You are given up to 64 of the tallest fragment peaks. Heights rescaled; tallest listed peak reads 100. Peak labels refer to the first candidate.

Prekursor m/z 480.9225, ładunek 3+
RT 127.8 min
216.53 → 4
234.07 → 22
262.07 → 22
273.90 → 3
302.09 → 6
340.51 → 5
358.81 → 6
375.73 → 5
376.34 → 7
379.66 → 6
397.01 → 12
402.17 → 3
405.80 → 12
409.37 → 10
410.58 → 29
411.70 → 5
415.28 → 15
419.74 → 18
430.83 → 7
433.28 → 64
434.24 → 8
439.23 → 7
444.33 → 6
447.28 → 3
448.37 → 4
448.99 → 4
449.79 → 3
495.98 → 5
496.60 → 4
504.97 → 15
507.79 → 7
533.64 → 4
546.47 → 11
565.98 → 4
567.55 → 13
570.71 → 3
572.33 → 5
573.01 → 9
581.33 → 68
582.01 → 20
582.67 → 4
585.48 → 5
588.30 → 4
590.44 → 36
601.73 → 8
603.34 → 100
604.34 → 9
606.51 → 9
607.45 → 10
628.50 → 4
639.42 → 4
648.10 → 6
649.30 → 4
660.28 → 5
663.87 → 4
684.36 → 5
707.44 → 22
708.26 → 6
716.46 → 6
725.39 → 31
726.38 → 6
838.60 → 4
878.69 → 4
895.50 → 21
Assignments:
m/z 376.34: y3 +TQK
m/z 433.28: y4 +G
m/z 546.47: y5 +L
m/z 603.34: y6 +G
m/z 716.46: y7 +L
m/z 358.81: y7^2
m/z 590.44: y11^2
m/z 663.87: y12^2 +F
m/z 262.07: b2 +NF
m/z 725.39: b6
m/z 838.60: b7 +L
m/z 419.74: b7^2
m/z 895.50: b8 +G
m/z 504.97: b9^2 +L
m/z 415.28: y4-H2O
m/z 581.33: y11-H2O^2
m/z 707.44: b6-H2O
m/z 234.07: a2
m/z 409.37: y8^2 or b3
m/z 434.24: y4 isotope
m/z 604.34: y6 isotope
m/z 708.26: b6-H2O isotope
m/z 726.38: b6 isotope
Proposed peptides: {"NFFSQTLGLGTQK": "99%"}
Modified residues: none
Molecular formula: C65H101N17O20
Theoretical neutral mass: 1439.7409 Da
Mass error: +3.3 ppm
Share of listed intensity explained: 65%
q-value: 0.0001
Measured neutral mass: 1439.746 Da
Order not shown by the fragments: F3-T6, T11-K13

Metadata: Species: Bos taurus. Label-free shotgun proteomics of brain cortex from adult and aged dairy cattle to find proteins that change with aging. Five adult and five aged animals were compared, each run in technical duplicate. Conditions of this sample: material: brain cortex; health: healthy; treatment: aged (16-24 years). Protein cleavage by trypsin. Note that the data were acquired on LTQ Orbitrap with CID fragmentation. Fragment masses are of low resolution, good to about 0.5 m/z.